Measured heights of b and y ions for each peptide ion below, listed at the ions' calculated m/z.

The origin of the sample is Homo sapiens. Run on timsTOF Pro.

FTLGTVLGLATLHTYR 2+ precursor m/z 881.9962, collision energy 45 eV
mass_to_charge = 338.182 intensity = 63 label = y2
mass_to_charge = 419.229 intensity = 72 label = b4
mass_to_charge = 439.230 intensity = 54 label = y3
mass_to_charge = 576.289 intensity = 38 label = y4
mass_to_charge = 619.345 intensity = 53 label = b6
mass_to_charge = 689.373 intensity = 34 label = y5
mass_to_charge = 732.429 intensity = 34 label = b7
mass_to_charge = 789.451 intensity = 35 label = b8
mass_to_charge = 790.421 intensity = 48 label = y6
mass_to_charge = 861.458 intensity = 51 label = y7
mass_to_charge = 974.542 intensity = 100 label = y8
mass_to_charge = 1031.563 intensity = 60 label = y9
mass_to_charge = 1144.647 intensity = 51 label = y10
mass_to_charge = 1243.716 intensity = 49 label = y11
mass_to_charge = 1344.763 intensity = 36 label = y12
mass_to_charge = 1401.785 intensity = 24 label = y13

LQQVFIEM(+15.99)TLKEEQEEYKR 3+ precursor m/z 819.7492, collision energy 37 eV
mass_to_charge = 303.214 intensity = 89 label = y2
mass_to_charge = 370.208 intensity = 65 label = b3
mass_to_charge = 466.277 intensity = 53 label = y3
mass_to_charge = 469.277 intensity = 13 label = b4
mass_to_charge = 595.320 intensity = 100 label = y4
mass_to_charge = 676.346 intensity = 50 label = y10^2+
mass_to_charge = 726.870 intensity = 78 label = y11^2+
mass_to_charge = 729.429 intensity = 51 label = b6
mass_to_charge = 800.388 intensity = 49 label = y12^2+
mass_to_charge = 852.421 intensity = 57 label = y6
mass_to_charge = 858.472 intensity = 61 label = b7
mass_to_charge = 921.451 intensity = 60 label = y14^2+
mass_to_charge = 994.985 intensity = 31 label = y15^2+
mass_to_charge = 996.485 intensity = 53 label = b16^2+
mass_to_charge = 1005.507 intensity = 57 label = b8
mass_to_charge = 1044.520 intensity = 70 label = y16^2+
mass_to_charge = 1078.017 intensity = 47 label = b17^2+
mass_to_charge = 1108.549 intensity = 63 label = y17^2+
mass_to_charge = 1110.506 intensity = 68 label = y8
mass_to_charge = 1172.578 intensity = 54 label = y18^2+
mass_to_charge = 1238.601 intensity = 27 label = y9

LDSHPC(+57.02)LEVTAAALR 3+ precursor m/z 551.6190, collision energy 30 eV
mass_to_charge = 288.203 intensity = 50 label = y2
mass_to_charge = 359.240 intensity = 25 label = y3
mass_to_charge = 430.277 intensity = 17 label = y4
mass_to_charge = 453.209 intensity = 18 label = b4
mass_to_charge = 501.314 intensity = 38 label = y5
mass_to_charge = 576.771 intensity = 39 label = b10^2+
mass_to_charge = 600.824 intensity = 22 label = y11^2+
mass_to_charge = 602.362 intensity = 100 label = y6
mass_to_charge = 701.430 intensity = 20 label = y7
mass_to_charge = 710.293 intensity = 32 label = b6
mass_to_charge = 712.869 intensity = 23 label = y13^2+
mass_to_charge = 770.383 intensity = 15 label = y14^2+
mass_to_charge = 823.377 intensity = 17 label = b7
mass_to_charge = 830.473 intensity = 16 label = y8
mass_to_charge = 943.557 intensity = 7 label = y9
mass_to_charge = 952.419 intensity = 27 label = b8
mass_to_charge = 1051.488 intensity = 10 label = b9

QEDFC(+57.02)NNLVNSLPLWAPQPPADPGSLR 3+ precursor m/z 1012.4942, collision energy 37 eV
mass_to_charge = 455.243 intensity = 100 label = y9^2+
mass_to_charge = 529.309 intensity = 41 label = y5
mass_to_charge = 567.799 intensity = 55 label = y11^2+
mass_to_charge = 603.317 intensity = 40 label = y12^2+
mass_to_charge = 644.336 intensity = 44 label = y6
mass_to_charge = 801.425 intensity = 18 label = y15^2+
mass_to_charge = 857.967 intensity = 55 label = y16^2+
mass_to_charge = 909.479 intensity = 31 label = y9
mass_to_charge = 958.505 intensity = 29 label = y18^2+
mass_to_charge = 1008.039 intensity = 53 label = y19^2+
mass_to_charge = 1134.590 intensity = 26 label = y11
mass_to_charge = 1205.627 intensity = 32 label = y12
mass_to_charge = 1321.548 intensity = 24 label = b11
mass_to_charge = 1434.632 intensity = 22 label = b12

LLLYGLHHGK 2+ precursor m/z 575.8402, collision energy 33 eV
mass_to_charge = 227.175 intensity = 100 label = b2
mass_to_charge = 341.193 intensity = 60 label = y3
mass_to_charge = 591.336 intensity = 42 label = y5
mass_to_charge = 648.358 intensity = 69 label = y6
mass_to_charge = 811.421 intensity = 79 label = y7
mass_to_charge = 924.505 intensity = 86 label = y8
mass_to_charge = 1037.589 intensity = 25 label = y9

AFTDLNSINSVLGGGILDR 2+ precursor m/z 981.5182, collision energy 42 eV
mass_to_charge = 403.230 intensity = 51 label = y3
mass_to_charge = 435.187 intensity = 46 label = b4
mass_to_charge = 516.314 intensity = 49 label = y4
mass_to_charge = 548.271 intensity = 97 label = b5
mass_to_charge = 573.336 intensity = 9 label = y5
mass_to_charge = 630.357 intensity = 66 label = y6
mass_to_charge = 662.314 intensity = 43 label = b6
mass_to_charge = 687.378 intensity = 76 label = y7
mass_to_charge = 749.346 intensity = 100 label = b7
mass_to_charge = 800.462 intensity = 84 label = y8
mass_to_charge = 862.430 intensity = 69 label = b8
mass_to_charge = 899.531 intensity = 52 label = y9
mass_to_charge = 986.563 intensity = 74 label = y10
mass_to_charge = 1063.505 intensity = 55 label = b10
mass_to_charge = 1100.606 intensity = 44 label = y11
mass_to_charge = 1162.574 intensity = 29 label = b11
mass_to_charge = 1213.690 intensity = 22 label = y12
mass_to_charge = 1275.658 intensity = 19 label = b12
mass_to_charge = 1300.722 intensity = 33 label = y13
mass_to_charge = 1414.765 intensity = 78 label = y14

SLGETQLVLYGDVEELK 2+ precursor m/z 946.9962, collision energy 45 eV
mass_to_charge = 387.187 intensity = 64 label = b4
mass_to_charge = 389.239 intensity = 33 label = y3
mass_to_charge = 488.235 intensity = 67 label = b5
mass_to_charge = 518.282 intensity = 47 label = y4
mass_to_charge = 616.294 intensity = 77 label = b6
mass_to_charge = 617.350 intensity = 58 label = y5
mass_to_charge = 729.378 intensity = 45 label = b7
mass_to_charge = 732.377 intensity = 53 label = y6
mass_to_charge = 789.399 intensity = 100 label = y7
mass_to_charge = 828.446 intensity = 61 label = b8
mass_to_charge = 941.530 intensity = 48 label = b9
mass_to_charge = 952.462 intensity = 49 label = y8
mass_to_charge = 1065.546 intensity = 75 label = y9
mass_to_charge = 1164.615 intensity = 53 label = y10
mass_to_charge = 1277.699 intensity = 55 label = y11
mass_to_charge = 1506.805 intensity = 56 label = y13

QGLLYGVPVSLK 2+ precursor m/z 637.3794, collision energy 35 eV
mass_to_charge = 260.197 intensity = 26 label = y2
mass_to_charge = 299.171 intensity = 50 label = b3
mass_to_charge = 347.229 intensity = 92 label = y3
mass_to_charge = 412.255 intensity = 37 label = b4
mass_to_charge = 543.350 intensity = 100 label = y5
mass_to_charge = 642.419 intensity = 43 label = y6
mass_to_charge = 699.440 intensity = 72 label = y7
mass_to_charge = 731.409 intensity = 60 label = b7
mass_to_charge = 862.503 intensity = 52 label = y8
mass_to_charge = 975.587 intensity = 63 label = y9
mass_to_charge = 1088.671 intensity = 8 label = y10
mass_to_charge = 1145.693 intensity = 54 label = y11